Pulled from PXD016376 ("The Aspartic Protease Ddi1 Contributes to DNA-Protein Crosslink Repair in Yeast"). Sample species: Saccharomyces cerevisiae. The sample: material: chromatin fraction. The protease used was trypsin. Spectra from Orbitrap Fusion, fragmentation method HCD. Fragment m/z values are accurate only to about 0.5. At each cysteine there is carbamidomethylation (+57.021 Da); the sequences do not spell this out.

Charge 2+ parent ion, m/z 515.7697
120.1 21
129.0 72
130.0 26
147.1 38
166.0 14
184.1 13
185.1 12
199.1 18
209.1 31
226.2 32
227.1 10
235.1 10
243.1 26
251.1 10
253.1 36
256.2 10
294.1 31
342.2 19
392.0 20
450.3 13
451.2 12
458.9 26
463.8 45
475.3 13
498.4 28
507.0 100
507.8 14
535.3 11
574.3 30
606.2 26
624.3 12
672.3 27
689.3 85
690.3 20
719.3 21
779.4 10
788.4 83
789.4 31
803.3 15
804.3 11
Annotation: F immonium 120.1, y1-H2O 129.0, y1 147.1, y2 294.1, b3-NH3 342.2, prec-H2O 2+ 507.0, y4 535.3, b5-H2O 606.2, b5 624.3, y5 672.3, b6-H2O 719.3
Peptide candidates:
- ETQHQIFK, 99%
Chemical formula: C46H71N13O14; Mass error: +0.5 ppm; Intensity explained: 35%; Bonds covered: 5 of 7